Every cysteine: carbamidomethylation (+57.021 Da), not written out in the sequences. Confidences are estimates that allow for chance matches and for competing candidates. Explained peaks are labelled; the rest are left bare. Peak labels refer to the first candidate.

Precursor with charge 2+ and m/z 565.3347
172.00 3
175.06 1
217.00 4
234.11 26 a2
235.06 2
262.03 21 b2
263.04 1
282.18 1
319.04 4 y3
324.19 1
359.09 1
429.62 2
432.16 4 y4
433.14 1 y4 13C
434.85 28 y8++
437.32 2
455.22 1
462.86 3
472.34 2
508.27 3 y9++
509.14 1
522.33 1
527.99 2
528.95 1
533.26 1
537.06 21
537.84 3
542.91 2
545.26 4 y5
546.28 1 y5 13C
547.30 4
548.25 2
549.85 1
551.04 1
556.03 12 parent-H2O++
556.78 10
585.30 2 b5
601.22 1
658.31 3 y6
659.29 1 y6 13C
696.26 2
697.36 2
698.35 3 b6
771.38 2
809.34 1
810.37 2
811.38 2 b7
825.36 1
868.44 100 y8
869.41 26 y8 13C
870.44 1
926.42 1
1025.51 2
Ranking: {"NFPIILIDGK": "99%"}
Elemental formula: C54H88N12O14
Monoisotopic mass: 1128.6543 Da
Precursor mass error: +0.5 ppm
Matched intensity: 72%
Measured neutral mass: 1128.655 Da
Order taken from the database: P3-I4, D8-K10

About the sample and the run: Note that the data were acquired on Orbitrap Fusion ETD with CID fragmentation. Fragments were measured at unit resolution, so match them within 0.5 m/z. No biological sample was used; the peptides were synthesised.